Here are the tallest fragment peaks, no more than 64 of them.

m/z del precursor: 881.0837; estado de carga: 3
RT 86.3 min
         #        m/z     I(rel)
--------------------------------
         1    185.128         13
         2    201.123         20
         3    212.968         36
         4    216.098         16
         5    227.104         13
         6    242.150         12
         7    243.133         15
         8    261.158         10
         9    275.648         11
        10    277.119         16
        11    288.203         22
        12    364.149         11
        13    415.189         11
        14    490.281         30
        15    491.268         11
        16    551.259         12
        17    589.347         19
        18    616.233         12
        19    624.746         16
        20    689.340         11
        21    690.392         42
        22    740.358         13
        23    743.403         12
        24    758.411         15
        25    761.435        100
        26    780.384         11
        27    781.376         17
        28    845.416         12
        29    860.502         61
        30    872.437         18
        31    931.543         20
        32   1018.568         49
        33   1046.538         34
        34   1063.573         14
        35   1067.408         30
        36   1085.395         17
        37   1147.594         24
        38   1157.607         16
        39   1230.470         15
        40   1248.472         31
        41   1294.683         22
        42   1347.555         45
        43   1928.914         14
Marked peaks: y2 288.203 | y4 490.281 | y5 589.347 | y6 690.392 | y7 761.435 | y8 860.502 | y9 931.543 | y10 1018.568 | y11 1147.594 | y12 1294.683 | b11 1248.472 | b11(2+) 624.746 | b12 1347.555 | b10-18 1067.408 | b11-18 1230.470 | internal AL 185.128 | internal TV 201.123 | internal AVA 242.150 | internal FE 277.119 | internal FES 364.149
Suggested sequence: YSYHSDSSGTYVFESAVATVMALR - 90%
Chemical formula: C117H173N29O39S; Monoisotopic mass: 2640.2166 Da; Intensity explained: 63%; Bonds covered: 11 of 23; Precursor neutral mass: 2640.229 Da

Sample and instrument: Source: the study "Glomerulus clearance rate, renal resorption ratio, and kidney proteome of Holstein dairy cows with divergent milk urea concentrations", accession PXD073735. Derived from Bos taurus. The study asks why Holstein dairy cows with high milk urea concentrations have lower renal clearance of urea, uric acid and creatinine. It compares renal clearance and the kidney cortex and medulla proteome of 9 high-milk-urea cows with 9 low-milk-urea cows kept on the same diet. Conditions of this sample: strain: German Holstein; material: kidney cortex and medulla; medium: total mixed ration, 15% crude protein. Peptides were produced with trypsin as the protease. Acquired on Q Exactive HF.